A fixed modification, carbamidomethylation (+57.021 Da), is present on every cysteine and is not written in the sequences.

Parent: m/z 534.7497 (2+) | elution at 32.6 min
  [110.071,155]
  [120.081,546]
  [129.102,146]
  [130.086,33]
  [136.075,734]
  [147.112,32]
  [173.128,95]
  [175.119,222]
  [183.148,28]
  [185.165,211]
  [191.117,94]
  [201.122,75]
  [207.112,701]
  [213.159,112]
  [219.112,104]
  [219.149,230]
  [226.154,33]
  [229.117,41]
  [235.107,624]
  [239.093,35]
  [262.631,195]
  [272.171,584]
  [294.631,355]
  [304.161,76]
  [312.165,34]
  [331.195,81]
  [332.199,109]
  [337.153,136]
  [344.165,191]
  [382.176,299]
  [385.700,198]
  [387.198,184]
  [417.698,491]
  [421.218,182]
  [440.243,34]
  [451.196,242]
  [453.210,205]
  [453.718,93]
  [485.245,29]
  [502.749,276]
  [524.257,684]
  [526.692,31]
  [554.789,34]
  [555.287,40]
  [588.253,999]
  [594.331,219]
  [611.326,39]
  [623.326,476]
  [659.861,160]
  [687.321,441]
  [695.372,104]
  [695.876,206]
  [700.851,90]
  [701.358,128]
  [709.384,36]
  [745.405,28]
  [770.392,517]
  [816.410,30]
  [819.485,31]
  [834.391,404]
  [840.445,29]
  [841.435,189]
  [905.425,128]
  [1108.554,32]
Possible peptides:
- YAFVHM(ox)ER | near certain, 99%
Formula: C48H69N13O13S
Calculated mass: 1067.4859 Da
Cleavages seen: 7 of 7
Neutral mass: 1067.485 Da
Stretches of unproven order: none
Explained peaks:
588.253,y4
136.075,Imm-Y
207.112,a2
524.257,y4-CH4SO
235.107,b2
120.081,Imm-F
770.392,y6-CH4SO
417.698,y6++
623.326,y5-CH4SO
687.321,y5
834.391,y6
294.631,y4++
382.176,b3
502.749,p-CH4SO++
451.196,y3
175.119,y1
385.700,y6-CH4SO++
262.631,y4-CH4SO++
344.165,y5++
841.435,y7-CH4SO
387.198,y3-CH4SO
110.071,Imm-H
905.425,y7
219.112,AF internal
191.117,AF-CO internal
304.161,y2
312.165,y5-CH4SO++

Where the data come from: The sample comes from Homo sapiens. The spectra were recorded with HCD fragmentation.